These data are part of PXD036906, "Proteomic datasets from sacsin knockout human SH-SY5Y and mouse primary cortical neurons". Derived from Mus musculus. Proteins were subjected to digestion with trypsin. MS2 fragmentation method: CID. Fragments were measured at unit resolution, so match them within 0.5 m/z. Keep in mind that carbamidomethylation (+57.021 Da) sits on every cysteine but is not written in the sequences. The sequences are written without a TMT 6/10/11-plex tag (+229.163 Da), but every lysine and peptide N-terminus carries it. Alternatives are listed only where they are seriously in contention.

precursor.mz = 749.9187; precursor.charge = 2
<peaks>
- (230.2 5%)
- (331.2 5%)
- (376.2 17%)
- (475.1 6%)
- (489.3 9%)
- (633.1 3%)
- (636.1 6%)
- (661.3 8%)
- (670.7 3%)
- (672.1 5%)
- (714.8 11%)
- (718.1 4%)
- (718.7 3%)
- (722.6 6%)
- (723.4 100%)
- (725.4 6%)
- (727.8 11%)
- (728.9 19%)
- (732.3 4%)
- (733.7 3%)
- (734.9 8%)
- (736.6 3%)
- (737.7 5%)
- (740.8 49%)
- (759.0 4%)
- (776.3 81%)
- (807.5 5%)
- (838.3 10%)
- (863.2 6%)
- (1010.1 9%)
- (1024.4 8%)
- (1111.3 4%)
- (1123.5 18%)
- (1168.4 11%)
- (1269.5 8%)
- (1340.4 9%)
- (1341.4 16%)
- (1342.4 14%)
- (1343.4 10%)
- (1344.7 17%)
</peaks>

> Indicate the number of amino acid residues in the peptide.
9 residues in total.

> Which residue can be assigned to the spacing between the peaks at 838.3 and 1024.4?
A difference of 186.1 is observed; it matches tryptophan (W), residue mass 186.1.

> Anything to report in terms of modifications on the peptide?
None to report.

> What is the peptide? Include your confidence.
TGSWDSFLK
Match confidence: near certain, 99%
Runners-up: none in contention

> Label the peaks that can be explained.
723.4: y4; 776.3: b5; 740.8: precursor-H2O²⁺; 1123.5: b8; 376.2: y1; 1168.4: y8; 838.3: y5; 489.3: y2; 1010.1: b7; 1024.4: y6; 661.3: b4; 475.1: b3; 636.1: y3; 863.2: b6; 331.2: b1; 633.1: a4

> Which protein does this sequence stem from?
Guanine nucleotide-binding protein G(I)/G(S)/G(T) subunit beta-2 (Gnb2, P62880), residues 329 to 337 (not unique: other genes encoding it, 2).

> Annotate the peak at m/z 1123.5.
Identity of m/z 1123.5: b8 - the first 8 residues (TGSWDSFL), charge 1+.

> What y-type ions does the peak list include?
y1, y2, y3, y4, y5, y6 and y8.